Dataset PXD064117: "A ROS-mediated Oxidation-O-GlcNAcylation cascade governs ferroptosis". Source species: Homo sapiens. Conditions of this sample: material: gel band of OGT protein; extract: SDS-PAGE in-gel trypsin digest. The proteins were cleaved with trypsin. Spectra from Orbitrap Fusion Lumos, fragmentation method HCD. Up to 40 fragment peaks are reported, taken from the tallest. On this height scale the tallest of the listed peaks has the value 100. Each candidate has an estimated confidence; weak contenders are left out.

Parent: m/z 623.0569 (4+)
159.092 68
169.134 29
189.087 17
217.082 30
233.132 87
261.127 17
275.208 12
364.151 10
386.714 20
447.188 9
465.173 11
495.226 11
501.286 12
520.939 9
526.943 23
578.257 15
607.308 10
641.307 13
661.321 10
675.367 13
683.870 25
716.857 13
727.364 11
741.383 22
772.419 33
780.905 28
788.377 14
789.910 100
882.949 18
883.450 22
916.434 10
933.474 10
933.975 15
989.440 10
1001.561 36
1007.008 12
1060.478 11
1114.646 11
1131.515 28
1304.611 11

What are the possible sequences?
M[Oxidation]ISEFTWPN[Deamidated]HDLPSDKEAVKK
Estimated probability: 0.98

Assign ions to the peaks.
{"275.21": "y2", "1001.56": "y9", "501.29": "y9++", "1114.65": "y10", "683.87": "y12++", "741.38": "y13++", "789.91": "y14++", "526.94": "y14+++", "882.95": "y15++", "933.47": "y16++", "1007.01": "y17++", "261.13": "b2", "780.91": "y14-H2O++", "661.32": "b6-CH4SO", "233.13": "a2", "189.09": "int. SE-CO", "217.08": "int. SE", "364.15": "int. SEF", "465.17": "int. PN[Deamidated]HD", "578.26": "int. PN[Deamidated]HDL", "159.09": "Imm-W", "883.45": "y15++ iso1", "933.98": "y16++ iso1"}

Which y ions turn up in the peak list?
y2, y9, y10, y12, y13, y14, y15, y16 and y17.

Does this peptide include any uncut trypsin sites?
Missed after K16 and K20; count 2.

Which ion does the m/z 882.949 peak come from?
The m/z 882.949 peak is y15++, meaning the last 15 residues (WPNHDLPSDKEAVKK), charge 2+.